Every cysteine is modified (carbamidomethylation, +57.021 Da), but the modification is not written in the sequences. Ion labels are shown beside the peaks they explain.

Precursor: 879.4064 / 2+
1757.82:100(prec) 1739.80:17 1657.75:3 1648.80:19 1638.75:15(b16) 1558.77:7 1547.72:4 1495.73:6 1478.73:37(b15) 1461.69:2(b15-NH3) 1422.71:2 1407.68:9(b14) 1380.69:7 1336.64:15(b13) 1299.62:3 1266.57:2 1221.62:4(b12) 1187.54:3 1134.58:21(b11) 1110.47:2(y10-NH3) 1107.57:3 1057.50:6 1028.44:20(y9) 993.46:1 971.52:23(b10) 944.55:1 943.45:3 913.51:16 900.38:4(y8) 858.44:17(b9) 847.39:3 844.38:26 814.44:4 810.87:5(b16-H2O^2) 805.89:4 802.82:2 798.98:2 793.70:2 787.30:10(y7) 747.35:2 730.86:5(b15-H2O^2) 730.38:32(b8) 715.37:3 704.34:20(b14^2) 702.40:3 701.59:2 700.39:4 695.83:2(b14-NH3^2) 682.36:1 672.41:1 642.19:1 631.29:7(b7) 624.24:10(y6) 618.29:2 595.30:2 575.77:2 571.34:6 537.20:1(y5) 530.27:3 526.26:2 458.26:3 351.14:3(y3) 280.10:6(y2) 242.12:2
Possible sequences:
* KADGSATVQLYSDAACT (0.99)
Modifications: only the fixed ones
Molecular formula: C72H116N20O29S
Calculated mass: 1756.7938 Da
Intensity explained: 66%
Backbone bonds with an ion: 10 of 16
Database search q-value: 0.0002
Measured neutral mass: 1756.798 Da
Cleavage: one end was not made by the enzyme
Residues whose order the peaks leave open: K1-T7

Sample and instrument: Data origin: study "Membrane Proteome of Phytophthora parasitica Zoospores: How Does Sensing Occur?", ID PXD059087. Sample: Phytophthora nicotianae. Experimental condition: material: zoospore flagella membrane fraction; time: zoospore stage; medium: V8 liquid medium, then 2% water agar for 7 days, zoospores released in water; extract: membrane-enriched (Mem-PER), SDS-PAGE gel band in-gel tryptic digest. Proteins were digested with trypsin. These spectra were measured on timsTOF Pro.